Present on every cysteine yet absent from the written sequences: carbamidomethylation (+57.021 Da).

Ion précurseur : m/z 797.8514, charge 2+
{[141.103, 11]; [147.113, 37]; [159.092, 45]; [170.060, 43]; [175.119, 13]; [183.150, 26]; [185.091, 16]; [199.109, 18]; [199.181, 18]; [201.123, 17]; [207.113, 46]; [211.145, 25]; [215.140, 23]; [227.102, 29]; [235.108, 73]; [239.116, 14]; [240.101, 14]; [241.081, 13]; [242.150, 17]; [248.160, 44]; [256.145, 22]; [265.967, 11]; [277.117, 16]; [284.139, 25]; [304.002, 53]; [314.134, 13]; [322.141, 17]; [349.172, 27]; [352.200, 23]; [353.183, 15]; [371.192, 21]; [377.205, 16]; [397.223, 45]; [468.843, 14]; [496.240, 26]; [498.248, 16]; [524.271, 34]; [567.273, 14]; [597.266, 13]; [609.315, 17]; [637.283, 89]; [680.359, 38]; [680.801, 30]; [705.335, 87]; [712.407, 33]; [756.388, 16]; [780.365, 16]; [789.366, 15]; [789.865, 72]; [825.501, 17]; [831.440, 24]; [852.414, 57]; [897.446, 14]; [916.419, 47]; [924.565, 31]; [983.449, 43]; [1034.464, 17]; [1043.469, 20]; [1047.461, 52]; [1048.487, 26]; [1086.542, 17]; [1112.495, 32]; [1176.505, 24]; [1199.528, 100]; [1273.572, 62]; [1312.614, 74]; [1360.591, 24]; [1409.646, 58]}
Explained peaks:
mz,ion
637.283,y10++
235.108,b2+
1273.572,y10+
1047.461,y8+
916.419,y7+
207.113,a2+
147.113,y1+
680.801,y11++
349.172,y3+
496.240,y4+
1176.505,y9+
1360.591,y11+
322.141,b3+
756.388,y6+
314.134,internal SPE
Peptide call: YASPEMCFLFSDK (0.99)
Elemental formula: C72H103N15O22S2
Theoretical neutral mass: 1593.6844 Da
Precursor error: +2.4 ppm
Matched intensity: 28%
Backbone bonds with an ion: 9 of 12
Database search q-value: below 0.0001
From protein: Adenylosuccinate lyase (ADSL, A3KN12)
Location: 27-39
Organism: Bos taurus

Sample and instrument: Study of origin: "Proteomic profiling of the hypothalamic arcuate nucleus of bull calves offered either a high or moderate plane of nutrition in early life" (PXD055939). The sample analysed here came from Bos taurus. Sample conditions: material: hypothalamic arcuate nucleus. The peptides result from digestion with trypsin. Instrument: Q Exactive HF; fragmentation: HCD.